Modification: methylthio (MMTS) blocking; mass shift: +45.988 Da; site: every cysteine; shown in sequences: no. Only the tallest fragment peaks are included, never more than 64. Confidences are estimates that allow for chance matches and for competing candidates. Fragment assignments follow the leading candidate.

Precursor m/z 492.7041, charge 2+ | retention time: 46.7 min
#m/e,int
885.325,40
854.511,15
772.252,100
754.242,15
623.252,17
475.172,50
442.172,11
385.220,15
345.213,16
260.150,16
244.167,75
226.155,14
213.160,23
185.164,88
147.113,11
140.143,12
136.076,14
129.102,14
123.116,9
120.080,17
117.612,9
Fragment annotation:
y1 +K: 147.113
y2 +P: 244.167
y3 +T: 345.213
y5 +CE: 623.252
y6 +C: 772.252
y7 +L: 885.325
b2 +VL: 213.160
y1-H2O: 129.102
y2-H2O: 226.155
y6-H2O: 754.242
a2: 185.164
Possible peptides:
* VLCCETPK - 99%
Modifications: only the fixed ones
Monoisotopic mass: 983.3949 Da
Error: -1.2 ppm
Share of listed intensity explained: 71%
Protein match: Mucin-5AC (MUC5AC, P98088)
Taxon: Homo sapiens
Neutral mass: 983.394 Da
Order taken from the database: C4-E5

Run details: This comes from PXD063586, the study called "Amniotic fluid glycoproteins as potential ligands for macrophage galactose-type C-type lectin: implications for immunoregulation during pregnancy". The sample under study is from Homo sapiens. The sample: material: amniotic fluid. Digested with trypsin. The spectra were recorded on Orbitrap Exploris 480.